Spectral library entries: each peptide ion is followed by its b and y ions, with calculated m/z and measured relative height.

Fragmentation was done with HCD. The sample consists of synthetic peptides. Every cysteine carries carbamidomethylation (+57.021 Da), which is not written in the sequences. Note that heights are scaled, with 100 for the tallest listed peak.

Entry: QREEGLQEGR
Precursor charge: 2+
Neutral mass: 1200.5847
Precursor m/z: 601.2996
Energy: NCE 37
175.119 41 y1
232.140 100 y2
285.167 17 b2
361.183 20 y3
414.210 9 b3
489.242 25 y4
537.270 14 y9²⁺
543.252 24 b4
600.274 17 b5
602.326 7 y5
659.347 54 y6
713.358 35 b6
788.390 36 y7
841.416 20 b7
917.432 69 y8
970.459 26 b8
1027.480 25 b9

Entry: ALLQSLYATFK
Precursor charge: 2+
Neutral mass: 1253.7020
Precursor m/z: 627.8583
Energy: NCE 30
147.113 14 y1
185.128 69 b2
294.181 12 y2
298.213 19 b3
395.229 15 y3
426.271 3 b4
466.266 17 y4
479.256 6 y8²⁺
513.303 4 b5
535.798 8 y9²⁺
629.329 44 y5
742.413 27 y6
829.445 100 y7
957.504 51 y8
1070.588 52 y9

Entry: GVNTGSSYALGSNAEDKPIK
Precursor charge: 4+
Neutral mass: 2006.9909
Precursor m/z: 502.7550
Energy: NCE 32
136.074 73 immonium Y
147.113 32 y1
157.097 20 b2
260.197 6 y2
271.140 5 b3
300.689 5 y5²⁺
357.250 28 y3
365.211 4 y6²⁺
372.188 6 b4
391.215 5 y11³⁺
400.729 7 y7²⁺
457.751 11 y8²⁺
485.345 18 y4
501.267 20 y9²⁺
529.777 100 y10²⁺
586.320 43 y11²⁺
600.372 14 y5
621.838 34 y12²⁺
729.414 26 y6
766.337 9 b8
800.451 27 y7
837.374 6 b9
914.494 8 y8
1058.548 27 y10
1171.632 4 y11

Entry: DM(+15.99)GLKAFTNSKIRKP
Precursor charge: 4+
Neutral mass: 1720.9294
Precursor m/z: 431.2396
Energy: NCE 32
116.071 41 y1
244.166 7 y2
257.179 6 y4²⁺
263.070 23 b2
315.194 4 y8³⁺
320.091 21 b3
321.227 7 y5²⁺
364.742 21 y6²⁺
387.896 5 y10³⁺
400.267 20 y3
421.764 34 y7²⁺
430.594 27 y11³⁺
433.175 6 b4
468.289 21 y12³⁺
472.288 100 y8²⁺
487.296 71 y13³⁺
513.351 65 y4
536.308 10 y14³⁺
545.822 69 y9²⁺
581.341 80 y10²⁺
632.307 5 b6
641.446 17 y5
645.388 39 y11²⁺
728.478 19 y6
842.521 9 y7
943.568 7 y8

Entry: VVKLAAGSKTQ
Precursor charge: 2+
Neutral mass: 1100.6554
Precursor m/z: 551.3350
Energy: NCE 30
147.076 14 y1
199.144 14 b2
248.124 15 y2
327.239 12 b3
376.219 7 y3
388.219 1 y8²⁺
427.777 1 b9²⁺
440.323 33 b4
452.267 100 y9²⁺
463.251 6 y4
478.300 5 b10²⁺
501.801 14 y10²⁺
511.360 14 b5
520.273 29 y5
582.397 8 b6
591.310 41 y6
639.419 1 b7
662.347 71 y7
726.451 2 b8
775.431 47 y8
854.546 5 b9
903.526 19 y9
955.594 4 b10
1002.594 1 y10

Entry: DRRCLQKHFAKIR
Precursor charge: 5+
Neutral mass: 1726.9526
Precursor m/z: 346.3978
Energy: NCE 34
144.605 4 y2²⁺
175.119 100 y1
208.653 2 y3²⁺
214.622 9 b3²⁺
244.171 3 y4²⁺
257.826 6 y6³⁺
288.203 82 y2
294.637 18 b4²⁺
317.705 9 y5²⁺
351.179 11 b5²⁺
365.526 4 b8³⁺
386.235 22 y6²⁺
414.549 5 b9³⁺
415.208 18 b6²⁺
416.298 27 y3
428.236 4 b3
438.228 5 b10³⁺
479.256 22 b7²⁺
480.926 1 b11³⁺
487.335 33 y4
547.785 5 b8²⁺
634.404 19 y5
656.838 1 b10²⁺
701.351 2 b5
771.462 2 y6
829.410 2 b6